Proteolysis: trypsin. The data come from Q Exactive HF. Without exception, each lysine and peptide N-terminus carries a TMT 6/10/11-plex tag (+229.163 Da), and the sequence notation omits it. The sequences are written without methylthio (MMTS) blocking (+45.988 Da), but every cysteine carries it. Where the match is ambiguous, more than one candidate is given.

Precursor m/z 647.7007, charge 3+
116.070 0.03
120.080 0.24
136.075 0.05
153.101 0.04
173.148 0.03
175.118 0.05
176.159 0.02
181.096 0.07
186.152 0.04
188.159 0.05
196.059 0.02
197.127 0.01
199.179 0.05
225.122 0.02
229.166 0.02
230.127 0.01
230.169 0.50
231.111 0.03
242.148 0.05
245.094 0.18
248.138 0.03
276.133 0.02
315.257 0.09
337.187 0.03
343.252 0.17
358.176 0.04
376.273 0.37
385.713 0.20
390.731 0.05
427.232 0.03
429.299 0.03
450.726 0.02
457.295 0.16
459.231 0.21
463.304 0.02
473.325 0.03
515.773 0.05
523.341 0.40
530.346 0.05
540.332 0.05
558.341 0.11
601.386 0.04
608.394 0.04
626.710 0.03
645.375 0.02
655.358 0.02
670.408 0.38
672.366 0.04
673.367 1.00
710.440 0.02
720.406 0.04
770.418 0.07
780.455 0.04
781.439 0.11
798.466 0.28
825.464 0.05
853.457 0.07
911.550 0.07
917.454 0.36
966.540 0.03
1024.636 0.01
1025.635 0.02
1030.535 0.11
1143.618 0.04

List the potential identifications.
1) LNTDPM[Oxidation]LLQFFK: 99%

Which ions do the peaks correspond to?
120.080 -> immonium F, 230.169 -> whole tag, 242.148 -> int. LQ, 245.094 -> int. PM[Oxidation], 248.138 -> int. QF-CO, 276.133 -> int. QF, 315.257 -> a1, 343.252 -> b1, 358.176 -> int. PM[Oxidation]L, 376.273 -> y1, 429.299 -> a2, 457.295 -> b2, 523.341 -> y2, 530.346 -> a3, 540.332 -> b3-H2O, 558.341 -> b3, 645.375 -> a4, 655.358 -> b4-H2O, 670.408 -> y3, 673.367 -> b4, 770.418 -> b5, 780.455 -> y4-H2O, 781.439 -> y4-NH3, 798.466 -> y4, 853.457 -> b6-CH4SO, 911.550 -> y5, 917.454 -> b6, 966.540 -> b7-CH4SO, 1024.636 -> y6, 1025.635 -> y6 M+1, 1030.535 -> b7, 1143.618 -> b8

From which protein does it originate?
Ubiquitin carboxyl-terminal hydrolase 7 (Usp7, Q6A4J8, Mus musculus), residues 831 to 842 (not unique: other genes encoding it, 1).